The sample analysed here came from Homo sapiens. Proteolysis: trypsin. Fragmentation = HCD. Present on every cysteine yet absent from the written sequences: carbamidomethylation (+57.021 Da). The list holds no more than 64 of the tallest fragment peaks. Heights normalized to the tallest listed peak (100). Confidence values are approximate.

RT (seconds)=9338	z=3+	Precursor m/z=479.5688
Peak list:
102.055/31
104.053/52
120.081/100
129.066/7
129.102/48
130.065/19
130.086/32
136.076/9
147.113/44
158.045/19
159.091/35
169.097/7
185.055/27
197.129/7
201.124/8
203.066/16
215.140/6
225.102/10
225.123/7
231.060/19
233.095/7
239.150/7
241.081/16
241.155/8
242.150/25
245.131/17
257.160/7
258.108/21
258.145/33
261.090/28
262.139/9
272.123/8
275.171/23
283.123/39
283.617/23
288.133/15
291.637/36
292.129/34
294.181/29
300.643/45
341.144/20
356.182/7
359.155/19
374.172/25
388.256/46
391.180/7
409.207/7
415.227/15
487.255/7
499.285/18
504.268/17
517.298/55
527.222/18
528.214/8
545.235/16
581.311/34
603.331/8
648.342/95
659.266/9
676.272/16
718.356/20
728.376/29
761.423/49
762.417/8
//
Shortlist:
* QETWMLMELQK (confidence 99%)
Error: +0.4 ppm; Explained intensity: 56%; Protein match: Desmoplakin (DSP, P15924); Position in protein: 664-674; Order not shown by the fragments: Q1-E2
Marked peaks:
  147.113 y1
  275.171 y2
  388.256 y3
  517.298 y4
  648.342 y5
  761.423 y6
  258.108 b2
  359.155 b3
  545.235 b4
  676.272 b5
  129.102 y1-H2O
  130.086 y1-NH3
  257.160 y2-H2O
  258.145 y2-NH3
  499.285 y4-H2O
  241.081 b2-NH3
  341.144 b3-H2O
  527.222 b4-H2O
  528.214 b4-NH3
  233.095 ME-CO internal
  242.150 LQ internal
  245.131 ML internal
  261.090 ME internal
  288.133 TW internal
  374.172 LME internal
  487.255 LMEL internal
  102.055 E immonium
  104.053 M immonium
  159.091 W immonium